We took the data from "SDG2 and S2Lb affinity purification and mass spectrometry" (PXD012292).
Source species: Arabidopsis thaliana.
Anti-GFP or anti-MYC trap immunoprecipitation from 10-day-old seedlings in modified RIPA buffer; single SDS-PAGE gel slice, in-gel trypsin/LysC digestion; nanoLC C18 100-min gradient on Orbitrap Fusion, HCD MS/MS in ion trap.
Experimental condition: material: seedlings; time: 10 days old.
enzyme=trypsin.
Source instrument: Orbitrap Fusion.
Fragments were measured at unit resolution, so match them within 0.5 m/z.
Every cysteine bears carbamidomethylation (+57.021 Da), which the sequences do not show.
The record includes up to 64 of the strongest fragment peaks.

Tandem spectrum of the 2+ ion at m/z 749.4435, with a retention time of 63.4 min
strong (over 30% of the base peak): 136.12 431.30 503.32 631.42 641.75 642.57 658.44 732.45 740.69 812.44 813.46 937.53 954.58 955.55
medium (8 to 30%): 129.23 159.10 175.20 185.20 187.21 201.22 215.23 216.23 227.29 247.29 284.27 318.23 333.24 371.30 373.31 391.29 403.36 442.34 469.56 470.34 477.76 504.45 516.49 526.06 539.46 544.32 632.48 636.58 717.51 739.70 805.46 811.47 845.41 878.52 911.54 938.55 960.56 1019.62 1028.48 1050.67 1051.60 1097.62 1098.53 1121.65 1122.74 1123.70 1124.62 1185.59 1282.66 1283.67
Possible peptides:
#1 ILGFIPIKAPDSAR 99%
PTMs: none | Calculated mass: 1496.8715 Da | Error: +0.6 ppm | Matched intensity: 27% | Bonds covered: 6 of 13 | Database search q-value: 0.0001 | Observed mass: 1496.872 Da
What each peak is: y(1) +R = 175.20, y(3) +SA = 333.24, y(9) = 954.58, y(12)++ +GFI = 636.58, b(2) +IL = 227.29, b(3) +G = 284.27, b(4) +F = 431.30, b(5) +I = 544.32, a(4) = 403.36, a(5) = 516.49, y(9)++ or b(9)++ = 477.76, b(10) or y(10)-NH3 = 1050.67, parent-H2O++ = 740.69, y(9) isotope = 955.55